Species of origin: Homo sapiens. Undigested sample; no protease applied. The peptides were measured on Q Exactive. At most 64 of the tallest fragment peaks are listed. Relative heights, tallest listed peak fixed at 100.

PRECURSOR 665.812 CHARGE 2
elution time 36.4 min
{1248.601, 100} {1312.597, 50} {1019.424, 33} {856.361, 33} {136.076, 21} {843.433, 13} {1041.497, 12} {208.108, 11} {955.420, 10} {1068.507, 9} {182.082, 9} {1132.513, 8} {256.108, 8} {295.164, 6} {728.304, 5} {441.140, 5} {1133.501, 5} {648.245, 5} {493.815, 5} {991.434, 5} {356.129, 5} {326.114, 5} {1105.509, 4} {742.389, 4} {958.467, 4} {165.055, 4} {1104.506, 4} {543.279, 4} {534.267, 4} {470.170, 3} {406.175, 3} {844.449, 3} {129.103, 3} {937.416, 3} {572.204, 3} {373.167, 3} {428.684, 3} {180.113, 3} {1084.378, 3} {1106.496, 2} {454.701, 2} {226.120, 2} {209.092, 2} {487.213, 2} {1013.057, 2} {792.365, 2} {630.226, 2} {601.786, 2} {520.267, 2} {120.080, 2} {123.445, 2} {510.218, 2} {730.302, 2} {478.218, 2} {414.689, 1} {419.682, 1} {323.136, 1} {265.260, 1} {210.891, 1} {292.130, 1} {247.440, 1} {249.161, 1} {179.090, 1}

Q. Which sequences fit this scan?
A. QPM(+15.99)DTRQYLY
Confidence: firm, 99%

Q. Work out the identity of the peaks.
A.
  182.082 y1
  295.164 y2
  742.389 y5
  843.433 y6
  958.467 y7
  1105.509 y8
  601.786 y9++
  226.120 b2
  373.167 b6++
  1041.497 y8-CH4SO
  208.108 b2-H2O
  209.092 b2-NH3
  356.129 b3-NH3
  470.170 b4-H2O
  572.204 b5-NH3
  728.304 b6-NH3
  856.361 b7-NH3
  428.684 b7-NH3++
  1019.424 b8-NH3
  510.218 b8-NH3++
  1132.513 b9-NH3
  136.076 imm. Y